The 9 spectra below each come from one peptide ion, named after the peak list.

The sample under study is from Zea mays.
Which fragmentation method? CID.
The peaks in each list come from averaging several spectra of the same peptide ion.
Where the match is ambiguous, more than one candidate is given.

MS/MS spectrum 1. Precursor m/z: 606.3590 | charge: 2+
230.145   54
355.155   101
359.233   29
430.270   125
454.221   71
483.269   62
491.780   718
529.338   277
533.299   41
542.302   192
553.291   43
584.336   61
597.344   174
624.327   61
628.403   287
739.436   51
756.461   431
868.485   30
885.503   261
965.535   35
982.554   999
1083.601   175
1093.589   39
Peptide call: KTPEQVVAIAR - almost certain
Theoretical neutral mass: 1210.7034 Da; Explained intensity: 96%; Order not shown by the fragments: I9-R11
Marked peaks:
230.145 → b2
355.155 → int(PEQ)
359.233 → y3
430.270 → y4
454.221 → int(PEQV)
483.269 → y9-NH3^2
491.780 → y9^2
529.338 → y5
533.299 → y10-H2O^2
542.302 → y10^2
553.291 → int(PEQVV)
597.344 → precursor-H2O^2
624.327 → int(PEQVVA)
628.403 → y6
739.436 → y7-NH3
756.461 → y7
885.503 → y8
982.554 → y9
1083.601 → y10

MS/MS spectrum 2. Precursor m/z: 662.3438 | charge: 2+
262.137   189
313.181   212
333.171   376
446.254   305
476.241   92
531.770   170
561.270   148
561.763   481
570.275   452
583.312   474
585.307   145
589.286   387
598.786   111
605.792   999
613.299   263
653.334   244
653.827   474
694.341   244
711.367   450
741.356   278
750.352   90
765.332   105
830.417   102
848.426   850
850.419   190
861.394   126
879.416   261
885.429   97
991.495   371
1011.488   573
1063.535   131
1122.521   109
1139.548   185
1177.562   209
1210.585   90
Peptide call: IAQYHQHLADK - almost certain
Theoretical neutral mass: 1322.6731 Da; Explained intensity: 90%; Order not shown by the fragments: none
Marked peaks:
262.137 → y2
313.181 → b3
333.171 → y3
446.254 → y4
476.241 → b4
531.770 → b9^2
561.270 → y9-H2O^2
561.763 → y9-NH3^2
570.275 → y9^2
583.312 → y5
585.307 → a5
589.286 → b10^2
605.792 → y10^2
613.299 → b5
653.334 → precursor-H2O^2
653.827 → precursor-NH3^2
694.341 → y6-NH3
711.367 → y6
741.356 → b6
830.417 → y7-H2O
848.426 → y7
861.394 → b7-NH3
991.495 → b8
1011.488 → y8
1122.521 → y9-NH3
1139.548 → y9
1177.562 → b10
1210.585 → y10

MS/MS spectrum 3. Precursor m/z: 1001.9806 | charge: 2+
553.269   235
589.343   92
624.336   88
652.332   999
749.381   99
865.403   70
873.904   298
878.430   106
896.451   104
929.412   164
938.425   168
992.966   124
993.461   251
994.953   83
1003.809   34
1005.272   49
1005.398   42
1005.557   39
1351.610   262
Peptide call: KEHASVPFDDQC(cam)SILEK - highly likely
Theoretical neutral mass: 2001.9466 Da; Explained intensity: 76%; Order not shown by the fragments: K1-S5, D9-C12, S13-K17
Marked peaks:
553.269 → b5
589.343 → y5
624.336 → a6
652.332 → b6
749.381 → b7
878.430 → b8-H2O
896.451 → b8
929.412 → y16-NH3^2
992.966 → precursor-H2O^2
993.461 → precursor-NH3^2
1351.610 → y11

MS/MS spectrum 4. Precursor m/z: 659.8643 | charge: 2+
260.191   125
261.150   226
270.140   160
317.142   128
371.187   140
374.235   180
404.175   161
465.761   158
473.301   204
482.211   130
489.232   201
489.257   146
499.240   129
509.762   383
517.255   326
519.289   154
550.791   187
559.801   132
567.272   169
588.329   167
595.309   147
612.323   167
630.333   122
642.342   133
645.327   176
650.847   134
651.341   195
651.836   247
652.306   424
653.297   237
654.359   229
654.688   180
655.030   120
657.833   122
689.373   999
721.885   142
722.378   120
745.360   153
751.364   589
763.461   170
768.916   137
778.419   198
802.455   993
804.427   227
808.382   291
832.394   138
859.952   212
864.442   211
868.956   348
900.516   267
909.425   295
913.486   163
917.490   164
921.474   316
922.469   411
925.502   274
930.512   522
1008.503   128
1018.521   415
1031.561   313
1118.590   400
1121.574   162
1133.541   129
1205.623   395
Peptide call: ISSTQLTDVLNK - almost certain
Theoretical neutral mass: 1317.7140 Da; Explained intensity: 46%; Order not shown by the fragments: N11-K12
Marked peaks:
261.150 → y2
270.140 → b3-H2O
317.142 → int(STQ)
371.187 → b4-H2O
374.235 → y3
404.175 → int(SSTQ)
465.761 → y8^2
473.301 → y4
489.257 → a5
499.240 → b5-H2O
517.255 → b5
550.791 → y10-H2O^2
559.801 → y10^2
588.329 → y5
612.323 → b6-H2O
630.333 → b6
650.847 → precursor-H2O^2
651.341 → precursor-NH3^2
651.836 → precursor-NH3^2 iso1
689.373 → y6
802.455 → y7
913.486 → y8-NH3
930.512 → y8
1031.561 → y9
1118.590 → y10
1205.623 → y11

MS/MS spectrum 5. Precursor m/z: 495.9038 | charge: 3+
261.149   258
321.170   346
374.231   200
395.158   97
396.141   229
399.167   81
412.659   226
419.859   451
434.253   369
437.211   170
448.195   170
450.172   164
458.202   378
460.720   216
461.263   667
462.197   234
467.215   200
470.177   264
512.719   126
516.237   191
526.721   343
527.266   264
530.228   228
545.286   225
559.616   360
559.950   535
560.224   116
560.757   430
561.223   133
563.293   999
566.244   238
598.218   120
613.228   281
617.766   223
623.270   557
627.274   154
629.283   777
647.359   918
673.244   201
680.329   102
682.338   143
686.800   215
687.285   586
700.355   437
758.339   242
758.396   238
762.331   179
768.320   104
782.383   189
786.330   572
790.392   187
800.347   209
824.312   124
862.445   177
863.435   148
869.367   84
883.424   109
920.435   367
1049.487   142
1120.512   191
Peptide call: LDHAEGYHELSSK - almost certain
Theoretical neutral mass: 1484.6896 Da; Explained intensity: 52%; Order not shown by the fragments: S11-K13
Marked peaks:
321.170 → y3
395.158 → int(HAEG)
419.859 → y11^3
434.253 → y4
437.211 → b4
458.202 → y12^3
460.720 → y8^2
462.197 → b8^2
467.215 → int(HELS)
516.237 → y9-H2O^2
526.721 → b9^2
545.286 → y5-H2O
560.757 → y10^2
563.293 → y5
566.244 → b5
617.766 → b11-H2O^2
623.270 → b6
629.283 → y11^2
682.338 → y6-H2O
686.800 → y12^2
700.355 → y6
758.339 → a7
768.320 → b7-H2O
786.330 → b7
920.435 → y8
1049.487 → y9
1120.512 → y10

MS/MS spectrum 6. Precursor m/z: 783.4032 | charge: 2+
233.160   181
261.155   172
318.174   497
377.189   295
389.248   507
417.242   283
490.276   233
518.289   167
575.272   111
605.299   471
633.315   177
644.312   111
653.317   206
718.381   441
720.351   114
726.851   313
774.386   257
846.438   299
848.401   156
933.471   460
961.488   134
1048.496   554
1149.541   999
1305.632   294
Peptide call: LFGVTDSQIDIAMR - almost certain
Theoretical neutral mass: 1564.7919 Da; Explained intensity: 100%; Order not shown by the fragments: A12-R14
Marked peaks:
233.160 → a2
261.155 → b2
318.174 → b3
377.189 → y3
389.248 → a4
417.242 → b4
490.276 → y4
518.289 → b5
575.272 → y10^2
605.299 → y5
633.315 → b6
644.312 → y12-H2O^2
653.317 → y12^2
718.381 → y6
720.351 → b7
726.851 → y13^2
774.386 → precursor-H2O^2
846.438 → y7
848.401 → b8
933.471 → y8
961.488 → b9
1048.496 → y9
1149.541 → y10
1305.632 → y12

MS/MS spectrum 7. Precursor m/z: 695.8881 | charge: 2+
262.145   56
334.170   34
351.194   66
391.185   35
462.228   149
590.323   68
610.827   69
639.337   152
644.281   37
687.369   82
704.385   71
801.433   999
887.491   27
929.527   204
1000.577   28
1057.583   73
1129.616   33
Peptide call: IGYQKPSLIESR - almost certain
Theoretical neutral mass: 1389.7616 Da; Explained intensity: 95%; Order not shown by the fragments: S7-L8, S11-R12
Marked peaks:
262.145 → y2
334.170 → b3
391.185 → y3
462.228 → b4
590.323 → b5
610.827 → y10^2
639.337 → y11^2
687.369 → b6
704.385 → y6
801.433 → y7
887.491 → b8
929.527 → y8
1000.577 → b9
1057.583 → y9
1129.616 → b10

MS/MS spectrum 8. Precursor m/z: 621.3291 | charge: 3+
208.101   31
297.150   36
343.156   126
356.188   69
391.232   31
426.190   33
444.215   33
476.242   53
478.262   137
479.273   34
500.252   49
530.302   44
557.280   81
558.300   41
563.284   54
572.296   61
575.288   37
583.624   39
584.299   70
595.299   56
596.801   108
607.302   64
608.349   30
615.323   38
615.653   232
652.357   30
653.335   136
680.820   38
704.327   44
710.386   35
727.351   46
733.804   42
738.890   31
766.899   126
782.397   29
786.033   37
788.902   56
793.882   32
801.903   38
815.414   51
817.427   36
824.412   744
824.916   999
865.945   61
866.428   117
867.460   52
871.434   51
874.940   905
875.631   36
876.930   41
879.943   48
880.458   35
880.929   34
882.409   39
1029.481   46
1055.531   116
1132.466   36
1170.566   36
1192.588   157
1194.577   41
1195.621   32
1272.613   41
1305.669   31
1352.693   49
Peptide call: ITN(deam)GGIIHSTFLESLMK - almost certain
Theoretical neutral mass: 1860.9655 Da; Explained intensity: 74%; Order not shown by the fragments: G4-I6, S9-T10, F11-L12, L15-K17
Marked peaks:
343.156 → int(N(deam)GGI)
391.232 → y3
426.190 → b5-H2O
476.242 → y8-NH3^2
478.262 → y4
479.273 → y4 iso1
557.280 → b6
563.284 → b11-NH3^2
583.624 → y16^3
596.801 → y10^2
607.302 → y5
615.323 → precursor-H2O^3
615.653 → precursor-NH3^3
652.357 → b7-H2O
653.335 → y11^2
727.351 → b14-H2O^2
766.899 → y14^2
815.414 → y15-H2O^2
824.412 → y15^2
824.916 → y15^2 iso1
866.428 → y16-NH3^2
867.460 → y7
874.940 → y16^2
1055.531 → y9
1192.588 → y10
1305.669 → y11

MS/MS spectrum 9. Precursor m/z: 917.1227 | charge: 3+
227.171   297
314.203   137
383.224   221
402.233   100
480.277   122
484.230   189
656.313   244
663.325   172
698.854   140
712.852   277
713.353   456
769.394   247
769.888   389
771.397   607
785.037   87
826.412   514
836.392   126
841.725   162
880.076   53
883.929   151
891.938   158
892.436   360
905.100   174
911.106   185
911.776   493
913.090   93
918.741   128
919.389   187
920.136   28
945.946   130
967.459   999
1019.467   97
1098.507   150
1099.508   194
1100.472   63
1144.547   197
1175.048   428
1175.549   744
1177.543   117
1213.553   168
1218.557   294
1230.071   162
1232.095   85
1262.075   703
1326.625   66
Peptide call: IISSPLTM(ox)ASHGNVLNMPTYESVSGK - highly likely
Theoretical neutral mass: 2748.3463 Da; Explained intensity: 67%; Order not shown by the fragments: P5-T7, A9-G12, P18-V23, S24-K26
Marked peaks:
227.171 → b2
314.203 → b3
383.224 → b4-H2O
480.277 → b5-H2O
484.230 → y9^2
663.325 → b13^2
712.852 → b14^2
713.353 → b14^2 iso1
769.394 → b15^2
769.888 → y14^2
826.412 → b16^2
841.725 → y24^3
891.938 → b17^2
911.106 → precursor-H2O^3
945.946 → y18^2
967.459 → y9
1019.467 → y19^2
1098.507 → y10
1099.508 → y10 iso1
1175.048 → y22^2
1175.549 → y22^2 iso1
1218.557 → y23^2
1230.071 → b23^2
1262.075 → y24^2